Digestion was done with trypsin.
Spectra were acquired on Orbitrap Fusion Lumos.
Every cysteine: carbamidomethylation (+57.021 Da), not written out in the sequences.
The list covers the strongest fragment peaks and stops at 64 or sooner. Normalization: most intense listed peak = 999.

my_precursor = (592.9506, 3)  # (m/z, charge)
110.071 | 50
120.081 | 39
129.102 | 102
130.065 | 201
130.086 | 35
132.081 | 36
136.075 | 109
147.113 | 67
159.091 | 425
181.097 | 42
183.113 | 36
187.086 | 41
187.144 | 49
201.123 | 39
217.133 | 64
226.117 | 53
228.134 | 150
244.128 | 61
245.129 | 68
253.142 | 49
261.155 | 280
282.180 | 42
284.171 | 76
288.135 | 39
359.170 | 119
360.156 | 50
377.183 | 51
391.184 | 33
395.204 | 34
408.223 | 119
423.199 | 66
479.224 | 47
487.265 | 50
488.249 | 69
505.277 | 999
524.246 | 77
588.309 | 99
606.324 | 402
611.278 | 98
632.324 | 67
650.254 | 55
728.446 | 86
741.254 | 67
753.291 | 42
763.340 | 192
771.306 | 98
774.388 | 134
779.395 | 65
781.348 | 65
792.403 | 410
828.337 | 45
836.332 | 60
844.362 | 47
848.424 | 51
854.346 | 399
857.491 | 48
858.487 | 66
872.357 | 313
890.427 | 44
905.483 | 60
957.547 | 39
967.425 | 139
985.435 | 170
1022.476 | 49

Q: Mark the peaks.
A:
y(1) +K: 147.113
y(2) +N: 261.155
y(3) +F: 408.223
y(4) +P: 505.277
y(4) 2+: 253.142
y(5) +T: 606.324
y(6) +W: 792.403
y(7) +L: 905.483
b(4): 423.199
b(5) +T: 524.246
b(6) +S: 611.278
b(7) +C: 771.306
b(8) +T: 872.357
b(9) +L: 985.435
y(1)-H2O: 129.102
y(1)-NH3: 130.086
y(2)-NH3: 244.128
y(4)-H2O: 487.265
y(4)-NH3: 488.249
y(5)-H2O: 588.309
y(6)-H2O: 774.388
b(7)-H2O: 753.291
b(8)-H2O: 854.346
b(9)-H2O: 967.425
a(2): 201.123
a(4): 395.204
a(8): 844.362
internal PF-CO: 217.133
internal PF: 245.129
internal WT: 288.135
internal PFN: 359.170
imm. H: 110.071
imm. F: 120.081
imm. W: 159.091

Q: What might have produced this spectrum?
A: LDGHTSCTLWTPFNK, probability 99%

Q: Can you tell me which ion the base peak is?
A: m/z 505.277 is labelled y(4), which refers to the last 4 residues (PFNK), charge 1+.

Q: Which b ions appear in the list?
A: b4, b5, b6, b7, b8 and b9.

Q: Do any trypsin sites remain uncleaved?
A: Count: 0.